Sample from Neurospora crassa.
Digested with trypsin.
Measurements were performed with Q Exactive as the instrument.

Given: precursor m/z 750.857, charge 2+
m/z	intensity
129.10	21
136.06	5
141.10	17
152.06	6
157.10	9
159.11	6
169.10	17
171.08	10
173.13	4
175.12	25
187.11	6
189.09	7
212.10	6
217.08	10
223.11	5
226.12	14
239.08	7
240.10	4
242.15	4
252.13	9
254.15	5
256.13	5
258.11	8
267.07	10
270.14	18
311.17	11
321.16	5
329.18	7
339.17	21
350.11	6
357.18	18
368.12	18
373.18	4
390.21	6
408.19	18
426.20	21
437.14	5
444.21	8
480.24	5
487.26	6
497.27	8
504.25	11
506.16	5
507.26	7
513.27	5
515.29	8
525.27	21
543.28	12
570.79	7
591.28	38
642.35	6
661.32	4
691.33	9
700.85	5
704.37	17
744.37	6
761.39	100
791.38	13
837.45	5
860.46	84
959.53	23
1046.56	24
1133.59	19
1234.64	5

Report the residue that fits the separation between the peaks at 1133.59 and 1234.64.
Observed difference: 101.05. Matching residue: threonine (T). Residue mass: 101.05.

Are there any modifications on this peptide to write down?
Yes, this peptide carries phosphorylation on S1.

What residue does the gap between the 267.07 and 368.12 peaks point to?
Difference 101.05, in line with threonine (T) (residue mass 101.05).

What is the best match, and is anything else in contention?
S[+79.9663]VTSSVVGLSNGSAR
Confidence: firm

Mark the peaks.
| m/z | ion |
|---|---|
| 761.39 | y8 |
| 860.46 | y9 |
| 591.28 | y6 |
| 175.12 | y1 |
| 1046.56 | y11 |
| 959.53 | y10 |
| 129.10 | int. VG-CO |
| 1133.59 | y12 |
| 368.12 | b3 |
| 357.18 | b4-H3PO4 |
| 270.14 | b3-H3PO4 |
| 169.10 | b2-H3PO4 |
| 704.37 | y7 |
| 543.28 | b6-H3PO4 |
| 504.25 | y5 |
| 267.07 | b2 |
| 171.08 | int. TS-H2O |
| 157.10 | int. VG |
| 444.21 | b5-H3PO4 |
| 239.08 | a2 |
| 189.09 | int. TS |
| 350.11 | b3-H2O |
| 159.11 | int. SV-CO |
| 187.11 | int. SV |
| 390.21 | y4 |
| 642.35 | b7-H3PO4 |
| 744.37 | y8-NH3 |
| 1234.64 | y13 |
| 437.14 | b4-H2O |
| 373.18 | y4-NH3 |

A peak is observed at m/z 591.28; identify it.
What appears at m/z 591.28 is y6, namely the last 6 residues (SNGSAR), charge 1+.

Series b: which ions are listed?
b2 and b3.

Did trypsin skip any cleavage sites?
No.

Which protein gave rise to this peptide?
Mannosyl-oligosaccharide glucosidase (NCU01768, Q7RU87), residues 988 to 1002.